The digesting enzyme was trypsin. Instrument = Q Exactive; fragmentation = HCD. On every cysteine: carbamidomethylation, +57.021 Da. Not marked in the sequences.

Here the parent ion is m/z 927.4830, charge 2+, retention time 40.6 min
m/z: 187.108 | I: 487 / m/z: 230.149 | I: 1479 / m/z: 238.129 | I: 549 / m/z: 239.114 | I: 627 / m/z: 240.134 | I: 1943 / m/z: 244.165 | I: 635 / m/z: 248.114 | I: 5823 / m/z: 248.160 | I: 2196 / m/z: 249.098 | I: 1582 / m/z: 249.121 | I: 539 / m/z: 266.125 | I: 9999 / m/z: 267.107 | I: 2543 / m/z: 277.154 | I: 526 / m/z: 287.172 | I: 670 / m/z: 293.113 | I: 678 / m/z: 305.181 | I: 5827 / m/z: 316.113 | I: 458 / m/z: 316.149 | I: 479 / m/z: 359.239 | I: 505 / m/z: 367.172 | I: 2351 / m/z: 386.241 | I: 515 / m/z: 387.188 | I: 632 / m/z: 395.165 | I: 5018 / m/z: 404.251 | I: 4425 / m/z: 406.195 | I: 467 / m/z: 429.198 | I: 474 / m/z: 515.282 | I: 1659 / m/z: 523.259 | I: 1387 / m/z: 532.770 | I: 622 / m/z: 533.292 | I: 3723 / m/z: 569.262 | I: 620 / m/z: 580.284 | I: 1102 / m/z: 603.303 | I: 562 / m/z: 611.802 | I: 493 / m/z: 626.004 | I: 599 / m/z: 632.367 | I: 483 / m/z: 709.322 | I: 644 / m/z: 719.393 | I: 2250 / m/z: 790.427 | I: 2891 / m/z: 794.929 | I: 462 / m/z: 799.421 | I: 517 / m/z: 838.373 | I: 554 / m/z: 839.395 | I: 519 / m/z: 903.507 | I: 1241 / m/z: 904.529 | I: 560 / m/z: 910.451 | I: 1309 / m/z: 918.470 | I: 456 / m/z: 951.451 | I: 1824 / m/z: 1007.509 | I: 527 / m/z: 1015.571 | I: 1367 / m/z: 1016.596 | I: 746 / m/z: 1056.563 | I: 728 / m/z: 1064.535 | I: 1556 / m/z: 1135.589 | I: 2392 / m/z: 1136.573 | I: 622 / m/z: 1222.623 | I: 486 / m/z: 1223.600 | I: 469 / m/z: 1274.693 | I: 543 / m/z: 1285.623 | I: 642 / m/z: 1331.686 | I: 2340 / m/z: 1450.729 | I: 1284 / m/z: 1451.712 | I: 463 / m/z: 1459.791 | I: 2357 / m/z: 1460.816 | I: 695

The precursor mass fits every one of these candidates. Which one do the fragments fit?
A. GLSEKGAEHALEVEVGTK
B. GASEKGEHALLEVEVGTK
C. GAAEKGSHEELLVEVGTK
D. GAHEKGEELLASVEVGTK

GAHEKGEELLASVEVGTK, labeled D. Matching the b and y ions to the spectrum gives 10 for A, 8 for B, 8 for C and 26 for D.

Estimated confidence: 0.99
Fragment matches:
ion	m/z
SV internal	187.108
y2-H2O	230.149
a3	238.129
HE-CO internal	239.114
b3-H2O	248.114
y2	248.160
HE-H2O internal	249.098
b3	266.125
HE internal	267.107
y3-H2O	287.172
y3	305.181
GEE internal	316.113
SVE internal	316.149
a4	367.172
y4-H2O	386.241
ASVE internal	387.188
b4	395.165
y4	404.251
GEEL internal	429.198
y5-H2O	515.282
b5	523.259
b10++	532.770
y5	533.292
b6	580.284
b12-NH3++	603.303
b12++	611.802
y6	632.367
b7	709.322
y7	719.393
y8	790.427
y15++	794.929
b8	838.373
y9	903.507
precursor-H2O++	918.470
b9	951.451
y10	1016.596
b10	1064.535
b11	1135.589
b12	1222.623
y12	1274.693
y13	1331.686
b14	1450.729
y14	1459.791